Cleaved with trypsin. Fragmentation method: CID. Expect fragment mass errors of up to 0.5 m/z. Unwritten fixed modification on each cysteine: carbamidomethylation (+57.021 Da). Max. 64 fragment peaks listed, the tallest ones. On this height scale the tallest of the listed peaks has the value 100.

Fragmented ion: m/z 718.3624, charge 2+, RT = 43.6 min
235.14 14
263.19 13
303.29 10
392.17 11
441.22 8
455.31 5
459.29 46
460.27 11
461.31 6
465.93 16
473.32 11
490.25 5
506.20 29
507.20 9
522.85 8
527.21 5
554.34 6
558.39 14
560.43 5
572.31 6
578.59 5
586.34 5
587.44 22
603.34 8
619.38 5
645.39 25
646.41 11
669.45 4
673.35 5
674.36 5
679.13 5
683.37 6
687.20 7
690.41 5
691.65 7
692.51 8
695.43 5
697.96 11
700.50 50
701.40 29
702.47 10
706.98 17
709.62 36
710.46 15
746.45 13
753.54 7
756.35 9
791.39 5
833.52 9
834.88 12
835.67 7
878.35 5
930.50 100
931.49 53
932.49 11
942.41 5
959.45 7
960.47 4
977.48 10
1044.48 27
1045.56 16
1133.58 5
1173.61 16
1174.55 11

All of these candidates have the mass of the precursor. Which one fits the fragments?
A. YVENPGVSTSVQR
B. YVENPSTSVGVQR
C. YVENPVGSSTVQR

YVENPSTSVGVQR, candidate B. Counting the matched b and y ions gives 13 for A, 21 for B and 14 for C.

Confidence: confident
Identified fragments:
235.14	a2
263.19	b2
303.29	y2
392.17	b3
441.22	y4-H2O
459.29	y4
460.27	y4 M+1
465.93	y9(2+)
506.20	b4
507.20	b4 M+1
522.85	y10(2+)
558.39	y5
586.34	b5-NH3
587.44	y11(2+)
603.34	b5
645.39	y6
646.41	y6 M+1
673.35	b6-NH3
690.41	b6
709.62	precursor-H2O(2+)
746.45	y7
791.39	b7
833.52	y8
878.35	b8
930.50	y9
931.49	y9 M+1
959.45	b9-H2O
977.48	b9
1044.48	y10
1045.56	y10 M+1
1133.58	b11
1173.61	y11
1174.55	y11 M+1